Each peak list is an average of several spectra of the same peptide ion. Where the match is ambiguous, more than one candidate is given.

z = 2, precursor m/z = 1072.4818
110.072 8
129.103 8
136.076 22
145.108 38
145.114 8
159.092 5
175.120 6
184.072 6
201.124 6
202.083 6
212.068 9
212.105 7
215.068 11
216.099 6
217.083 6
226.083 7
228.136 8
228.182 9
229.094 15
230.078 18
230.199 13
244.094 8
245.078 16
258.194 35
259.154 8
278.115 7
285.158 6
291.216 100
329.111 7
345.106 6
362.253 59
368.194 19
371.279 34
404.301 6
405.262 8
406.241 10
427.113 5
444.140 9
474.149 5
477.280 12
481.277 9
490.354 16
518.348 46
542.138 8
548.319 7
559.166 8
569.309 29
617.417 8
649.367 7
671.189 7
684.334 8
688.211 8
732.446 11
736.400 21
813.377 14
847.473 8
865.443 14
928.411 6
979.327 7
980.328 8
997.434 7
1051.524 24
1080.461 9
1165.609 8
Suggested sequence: (+144.10)-IIFVDDTTS(+79.97)DEDYDK(+144.10) [0.75] / (+144.10)-IIFVDDT(+79.97)TSDEDYDK(+144.10) [0.15] / (+144.10)-IIFVDDTT(+79.97)SDEDYDK(+144.10) [0.05]
Matched peaks for the first candidate:
immonium Y 136.076
whole tag 145.108
internal DT 217.083
a1 230.199
internal DE 245.078
b1 258.194
y1 291.216
b2 371.279
y2 406.241
a3 490.354
b3 518.348
y3 569.309
b4 617.417
y4 684.334
b5 732.446
y5 813.377
b6 847.473
y6 928.411
y7-H3PO4 997.434

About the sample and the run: Taxon: Plasmodium falciparum. The experiment used HCD for fragmentation.